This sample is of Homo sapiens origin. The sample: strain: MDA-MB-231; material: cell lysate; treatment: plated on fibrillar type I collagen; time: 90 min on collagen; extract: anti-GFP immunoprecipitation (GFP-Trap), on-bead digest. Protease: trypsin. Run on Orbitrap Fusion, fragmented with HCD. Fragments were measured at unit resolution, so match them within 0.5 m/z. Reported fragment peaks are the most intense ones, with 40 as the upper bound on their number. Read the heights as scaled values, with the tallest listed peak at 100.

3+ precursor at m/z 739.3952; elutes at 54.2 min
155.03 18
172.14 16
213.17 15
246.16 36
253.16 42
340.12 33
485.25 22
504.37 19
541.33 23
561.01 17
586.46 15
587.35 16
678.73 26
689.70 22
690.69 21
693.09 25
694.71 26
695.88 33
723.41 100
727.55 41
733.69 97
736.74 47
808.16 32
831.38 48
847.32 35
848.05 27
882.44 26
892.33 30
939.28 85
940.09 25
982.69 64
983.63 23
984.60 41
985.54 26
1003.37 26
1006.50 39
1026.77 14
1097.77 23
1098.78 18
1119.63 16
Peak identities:
y4 541.33
y9 984.60
y10 1097.77
y17²⁺ 939.28
y18²⁺ 982.69
b2 253.16
b3 340.12
b8 892.33
b9 1006.50
b10 1119.63
b14-H2O²⁺ 723.41
b19-H2O²⁺ 1026.77
parent-H2O³⁺ 733.69
y9 M+1 985.54
y10 M+1 1098.78
Potential peptides:
- DHSPQLDVNLLGSSVIHKEK - 0.90
PTMs: none | Formula: C96H158N28O32 | Share of listed intensity explained: 50% | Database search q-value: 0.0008 | Neutral mass: 2215.164 Da